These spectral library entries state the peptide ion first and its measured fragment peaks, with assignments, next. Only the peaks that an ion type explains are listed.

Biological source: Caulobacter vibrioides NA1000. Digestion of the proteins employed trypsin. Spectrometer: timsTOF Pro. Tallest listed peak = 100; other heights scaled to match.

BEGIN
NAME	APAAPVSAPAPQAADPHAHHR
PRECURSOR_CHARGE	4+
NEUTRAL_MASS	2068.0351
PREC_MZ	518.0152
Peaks
240.133,8.1% = b3
297.153,12.8% = int APQ
311.170,5.2% = b4
329.170,13.9% = y5^2
355.200,9.1% = int APVS
408.222,9.3% = b5
483.217,26.4% = int HAHH
506.248,22.5% = y9^2
520.272,28.6% = y4
561.280,4.9% = y10-18^2
561.755,15.2% = y10-17^2
576.311,10.7% = b7-18
610.284,4.7% = y11-17^2
618.803,39.9% = y11^2
654.324,4.8% = y12^2
657.336,20.9% = y5
665.354,30.9% = b8
702.847,13.3% = y13^2
737.363,8.1% = y6-17
754.382,100.0% = y6
775.403,6.3% = b17^2
833.441,11.9% = b10
869.412,11.3% = y7
940.447,5.3% = y8
END
Confidence: confident